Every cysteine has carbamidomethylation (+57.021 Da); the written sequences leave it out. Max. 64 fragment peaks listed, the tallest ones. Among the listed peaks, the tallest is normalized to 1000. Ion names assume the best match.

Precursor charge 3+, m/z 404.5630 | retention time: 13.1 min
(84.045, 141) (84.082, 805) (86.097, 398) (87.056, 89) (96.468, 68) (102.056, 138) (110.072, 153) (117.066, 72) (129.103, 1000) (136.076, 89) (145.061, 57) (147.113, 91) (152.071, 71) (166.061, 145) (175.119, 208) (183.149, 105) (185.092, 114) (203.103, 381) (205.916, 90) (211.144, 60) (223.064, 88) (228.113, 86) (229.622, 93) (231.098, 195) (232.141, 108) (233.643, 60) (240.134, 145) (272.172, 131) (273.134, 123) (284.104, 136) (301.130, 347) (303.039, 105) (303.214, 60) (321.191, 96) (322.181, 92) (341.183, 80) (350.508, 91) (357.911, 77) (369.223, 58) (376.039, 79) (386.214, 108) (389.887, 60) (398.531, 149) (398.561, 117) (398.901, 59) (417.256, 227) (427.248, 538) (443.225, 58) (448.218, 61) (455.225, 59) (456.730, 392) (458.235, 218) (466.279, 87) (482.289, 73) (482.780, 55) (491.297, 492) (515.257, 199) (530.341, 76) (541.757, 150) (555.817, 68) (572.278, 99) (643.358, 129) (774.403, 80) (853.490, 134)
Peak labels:
- 175.119: y1+
- 272.172: y2+
- 386.214: y3+
- 515.257: y4+
- 643.358: y5+
- 322.181: y5++
- 853.490: y7+
- 427.248: y7++
- 491.297: y8++
- 555.817: y9++
- 231.098: b2+
- 482.289: y8-H2O++
- 482.780: y8-NH3++
- 341.183: b3-H2O+
- 203.103: a2+
- 398.561: p-H2O+++
- 84.045: immonium E-H2O
- 84.082: immonium K-NH3
- 86.097: immonium L/I
- 87.056: immonium N
- 102.056: immonium E
Match: TEKPLKENPR [99%]
Modifications: none
Molecular formula: C52H90N16O17
Theoretical neutral mass: 1210.6670 Da
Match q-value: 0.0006
Protein: Hypoxia up-regulated protein 1 (WBGene00097790, A0A2A6BZF4)
Protein positions: 287-296
Taxon: Pristionchus pacificus
Measured neutral mass: 1210.667 Da

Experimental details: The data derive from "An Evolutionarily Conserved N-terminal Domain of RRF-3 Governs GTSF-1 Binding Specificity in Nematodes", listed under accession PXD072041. The study covers Caenorhabditis briggsae and Pristionchus pacificus. The study tests whether the nematode GTSF-1 binds the RNA-dependent RNA polymerase RRF-3, rather than PIWI, across nematode species, and maps the binding domain. Immunoprecipitation with mass spectrometry of GTSF-1 from gravid adult lysates of C. briggsae and P. pacificus was compared with rabbit IgG control pull-downs or gtsf-1 deletion animals, with 4 biological replicates. Sample details: material: whole animals (gravid adults); genotype: wild type; treatment: IgG control (rabbit IgG); time: adult; extract: immunoprecipitation. The proteins underwent trypsin digestion. Instrument used: Q Exactive Plus. Fragmentation used: HCD.